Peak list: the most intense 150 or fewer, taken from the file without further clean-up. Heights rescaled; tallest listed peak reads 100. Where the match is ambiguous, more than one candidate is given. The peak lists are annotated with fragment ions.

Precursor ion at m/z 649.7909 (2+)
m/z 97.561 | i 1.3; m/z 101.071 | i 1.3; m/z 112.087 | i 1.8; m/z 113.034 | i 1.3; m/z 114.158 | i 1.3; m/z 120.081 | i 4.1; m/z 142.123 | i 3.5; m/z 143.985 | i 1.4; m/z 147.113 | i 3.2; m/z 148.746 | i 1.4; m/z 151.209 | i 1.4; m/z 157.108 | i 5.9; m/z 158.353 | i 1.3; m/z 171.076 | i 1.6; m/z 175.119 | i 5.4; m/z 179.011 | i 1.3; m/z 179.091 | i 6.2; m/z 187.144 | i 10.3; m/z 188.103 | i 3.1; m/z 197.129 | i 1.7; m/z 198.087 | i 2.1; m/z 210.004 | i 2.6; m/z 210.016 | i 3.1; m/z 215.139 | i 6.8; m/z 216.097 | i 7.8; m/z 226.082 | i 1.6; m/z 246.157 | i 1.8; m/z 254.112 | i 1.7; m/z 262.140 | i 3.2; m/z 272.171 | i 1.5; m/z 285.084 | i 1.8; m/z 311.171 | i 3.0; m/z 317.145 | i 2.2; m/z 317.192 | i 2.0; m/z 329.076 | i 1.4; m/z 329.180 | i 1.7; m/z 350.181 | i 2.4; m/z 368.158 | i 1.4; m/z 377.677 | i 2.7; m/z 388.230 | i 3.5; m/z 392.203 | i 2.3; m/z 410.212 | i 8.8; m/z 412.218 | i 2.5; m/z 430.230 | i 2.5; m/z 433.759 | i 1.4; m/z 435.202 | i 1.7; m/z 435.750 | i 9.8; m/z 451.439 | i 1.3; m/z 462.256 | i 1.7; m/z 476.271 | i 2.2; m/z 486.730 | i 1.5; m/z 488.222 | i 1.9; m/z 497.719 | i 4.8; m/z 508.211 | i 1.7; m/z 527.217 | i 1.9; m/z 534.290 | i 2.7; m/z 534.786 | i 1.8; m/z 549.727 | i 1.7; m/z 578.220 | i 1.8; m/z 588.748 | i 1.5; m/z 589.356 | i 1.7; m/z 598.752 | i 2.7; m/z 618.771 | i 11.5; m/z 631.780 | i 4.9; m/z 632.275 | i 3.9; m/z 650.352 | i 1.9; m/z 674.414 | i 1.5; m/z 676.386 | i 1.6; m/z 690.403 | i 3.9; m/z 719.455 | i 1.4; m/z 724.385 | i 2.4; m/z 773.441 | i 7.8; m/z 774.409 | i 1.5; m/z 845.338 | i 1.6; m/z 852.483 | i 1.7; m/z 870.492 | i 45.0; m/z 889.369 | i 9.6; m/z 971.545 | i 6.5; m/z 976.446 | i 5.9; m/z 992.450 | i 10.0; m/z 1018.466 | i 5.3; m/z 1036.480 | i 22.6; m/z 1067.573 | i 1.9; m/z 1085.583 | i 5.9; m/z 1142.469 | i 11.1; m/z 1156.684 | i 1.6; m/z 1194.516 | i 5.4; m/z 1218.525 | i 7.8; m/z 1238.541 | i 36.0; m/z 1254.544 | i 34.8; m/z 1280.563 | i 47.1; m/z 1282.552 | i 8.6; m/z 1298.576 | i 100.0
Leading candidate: unknown

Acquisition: The sample comes from Candidatus Nitrosocaldus cavascurensis. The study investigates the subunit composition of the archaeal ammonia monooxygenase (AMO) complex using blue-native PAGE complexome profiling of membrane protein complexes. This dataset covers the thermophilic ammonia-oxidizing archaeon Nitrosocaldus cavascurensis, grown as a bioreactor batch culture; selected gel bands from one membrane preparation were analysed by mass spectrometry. Experimental condition: material: cell membrane fraction; medium: freshwater medium with 1 mM ammonium chloride and 1 mM pyruvate; setting: bioreactor batch culture at 68 °C, pH 7.0; extract: n-dodecyl-beta-D-maltoside solubilized membrane proteins, blue-native PAGE gel bands. Digestion enzyme: trypsin. Acquired on Q Exactive HF. Fragment peaks have been charge-reduced to 1+ wherever their charge could be determined.